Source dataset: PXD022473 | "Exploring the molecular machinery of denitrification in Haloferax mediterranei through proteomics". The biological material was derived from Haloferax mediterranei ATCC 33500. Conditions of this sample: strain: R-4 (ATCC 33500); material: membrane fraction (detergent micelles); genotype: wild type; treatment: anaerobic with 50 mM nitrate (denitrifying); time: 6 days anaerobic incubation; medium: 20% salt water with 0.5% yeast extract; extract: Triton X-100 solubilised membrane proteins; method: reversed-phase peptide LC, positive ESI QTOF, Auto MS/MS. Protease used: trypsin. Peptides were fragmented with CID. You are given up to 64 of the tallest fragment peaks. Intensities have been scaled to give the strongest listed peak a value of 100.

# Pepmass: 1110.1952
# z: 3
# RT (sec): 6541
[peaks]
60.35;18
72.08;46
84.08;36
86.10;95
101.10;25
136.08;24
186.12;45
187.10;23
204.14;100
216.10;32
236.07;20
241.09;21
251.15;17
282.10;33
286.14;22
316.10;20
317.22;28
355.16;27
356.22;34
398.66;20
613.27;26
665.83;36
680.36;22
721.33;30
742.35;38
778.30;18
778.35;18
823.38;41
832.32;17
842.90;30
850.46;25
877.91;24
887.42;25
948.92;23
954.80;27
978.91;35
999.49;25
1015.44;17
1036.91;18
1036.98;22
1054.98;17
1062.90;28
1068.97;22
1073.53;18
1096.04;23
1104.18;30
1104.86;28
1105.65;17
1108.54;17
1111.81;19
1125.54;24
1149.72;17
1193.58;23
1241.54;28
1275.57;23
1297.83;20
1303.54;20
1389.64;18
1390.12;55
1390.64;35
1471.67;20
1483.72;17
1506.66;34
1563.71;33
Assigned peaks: imm V (72.08), imm K-NH3 (84.08), imm L/I (86.10), imm Y (136.08), y2-H2O (186.12), y2-NH3 (187.10), y2 (204.14), y3 (317.22), b3 (356.22), y12²⁺ (665.83), y6 (680.36), b13²⁺ (742.35), y15²⁺ (823.38), y8 (850.46), b16²⁺ (877.91), precursor-H2O³⁺ (1104.18), y11 (1193.58), b23²⁺ (1275.57), b25²⁺ (1389.64), b13 (1483.72), b27²⁺ (1506.66)
Proposed peptide: ILEEGEEARDELVAEAEDHIDDAVEYAIGK 0.90
Modifications: none; Calculated mass: 3327.5630 Da; Backbone bonds with an ion: 12 of 29; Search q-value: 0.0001; Species: Haloferax mediterranei; Measured neutral mass: 3327.564 Da